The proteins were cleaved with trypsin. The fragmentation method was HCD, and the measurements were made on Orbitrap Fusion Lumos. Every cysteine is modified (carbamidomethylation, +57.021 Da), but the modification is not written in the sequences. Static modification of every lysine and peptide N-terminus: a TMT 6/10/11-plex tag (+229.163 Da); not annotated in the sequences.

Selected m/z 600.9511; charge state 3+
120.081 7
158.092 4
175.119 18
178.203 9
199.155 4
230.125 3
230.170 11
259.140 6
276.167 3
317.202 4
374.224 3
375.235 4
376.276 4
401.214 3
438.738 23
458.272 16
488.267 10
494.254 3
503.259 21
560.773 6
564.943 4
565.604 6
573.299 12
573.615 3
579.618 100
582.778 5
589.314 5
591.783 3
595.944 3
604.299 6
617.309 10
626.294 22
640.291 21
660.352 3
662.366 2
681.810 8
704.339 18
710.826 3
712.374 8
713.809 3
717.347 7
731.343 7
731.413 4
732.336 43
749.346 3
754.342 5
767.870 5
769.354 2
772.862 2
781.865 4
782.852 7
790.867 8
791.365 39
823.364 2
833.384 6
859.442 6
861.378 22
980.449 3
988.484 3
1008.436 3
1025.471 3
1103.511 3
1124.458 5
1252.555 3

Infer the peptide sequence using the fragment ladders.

The precursor at m/z 600.9511, charge 3+, has a neutral mass of 1799.831 Da.

The y series goes from the C-terminus, and its starting value is water plus a proton (19.018):
y1 175.119: +156.101 = R
y2 276.167: +101.048 = T
y3 375.235: +99.068 = V
Step from the last y ion to MH+: 1425.60 = an unread stretch

We read the b series from the N-terminus, starting from a proton (1.007):
b1 317.202: +316.195 = S with the terminal +229.16
b2 374.224: +57.022 = G
b3 488.267: +114.043 = N
b4 617.309: +129.042 = E
b5 732.336: +115.027 = D
b6 861.378: +129.042 = E

Across the two ladders, b 861.378 to the complement of y 375.235: 565.23 = an unread stretch

These singly charged ions give only part of the sequence: SGNEDE[565.23 Da]VTR.

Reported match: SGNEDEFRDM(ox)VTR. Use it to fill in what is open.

The gap of 565.23 is FRDM(ox), calculated 565.232.
The whole peptide comes to 1799.831 Da, against 1799.831 measured.

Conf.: almost certain
Peak identities: 175.119: y1 +R; 276.167: y2 +T; 375.235: y3 +V; 317.202: b1 +S; 374.224: b2 +G; 488.267: b3 +N; 617.309: b4 +E; 732.336: b5 +D; 861.378: b6 +E; 582.778: b8 2+ +FR; 640.291: b9 2+ +D; 713.809: b10 2+ +M(ox); 158.092: y1-NH3; 259.140: y2-NH3; 458.272: y4-CH4SO; 573.299: y5-CH4SO; 754.342: b11-H2O 2+; 589.314: a4; 704.339: a5; 833.384: a6; 579.618: p-CH4SO 3+; 120.081: immonium F; 230.170: intact tag